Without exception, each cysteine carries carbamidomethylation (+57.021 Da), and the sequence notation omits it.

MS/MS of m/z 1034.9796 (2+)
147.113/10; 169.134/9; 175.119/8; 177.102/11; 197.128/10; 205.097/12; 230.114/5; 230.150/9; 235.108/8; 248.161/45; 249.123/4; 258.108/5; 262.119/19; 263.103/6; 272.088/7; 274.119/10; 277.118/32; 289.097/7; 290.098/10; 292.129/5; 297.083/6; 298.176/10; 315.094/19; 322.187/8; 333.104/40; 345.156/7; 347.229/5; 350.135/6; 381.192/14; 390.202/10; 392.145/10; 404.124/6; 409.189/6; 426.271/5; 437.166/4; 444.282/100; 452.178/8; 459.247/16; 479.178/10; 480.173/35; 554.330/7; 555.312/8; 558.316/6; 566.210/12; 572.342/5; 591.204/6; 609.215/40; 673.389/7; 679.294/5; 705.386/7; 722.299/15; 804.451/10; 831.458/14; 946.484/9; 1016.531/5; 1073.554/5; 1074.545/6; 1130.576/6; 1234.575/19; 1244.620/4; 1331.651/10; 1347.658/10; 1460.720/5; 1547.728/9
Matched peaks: 147.11 = y1+ | 248.16 = y2+ | 347.23 = y3+ | 444.28 = y4+ | 572.34 = y5+ | 673.39 = y6+ | 831.46 = y8+ | 946.48 = y9+ | 1074.55 = y10+ | 1234.58 = y11+ | 1347.66 = y12+ | 333.10 = b3+ | 480.17 = b4+ | 609.22 = b5+ | 722.30 = b6+ | 230.15 = y2-H2O+ | 426.27 = y4-H2O+ | 554.33 = y5-H2O+ | 555.31 = y5-NH3+ | 315.09 = b3-H2O+ | 591.20 = b5-H2O+ | 452.18 = a4+ | 169.13 = internal PV-CO | 197.13 = internal PV | 230.11 = internal TQ | 235.11 = internal DF-CO | 249.12 = internal FE-CO | 263.10 = internal DF | 277.12 = internal FE | 289.10 = internal CQ | 298.18 = internal PVT | 350.14 = internal SDF | 390.20 = internal FEL | 392.15 = internal DFE | 404.12 = internal CQD | 479.18 = internal SDFE
Match: (+43.01)-SSDFELLCQDGTTQPVTK (prob. 90%)
Error: +1.3 ppm
Matched intensity: 70%
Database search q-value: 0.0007

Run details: Peptides were produced with trypsin as the protease. The mass spectrometer used was Q Exactive, with HCD as the fragmentation method.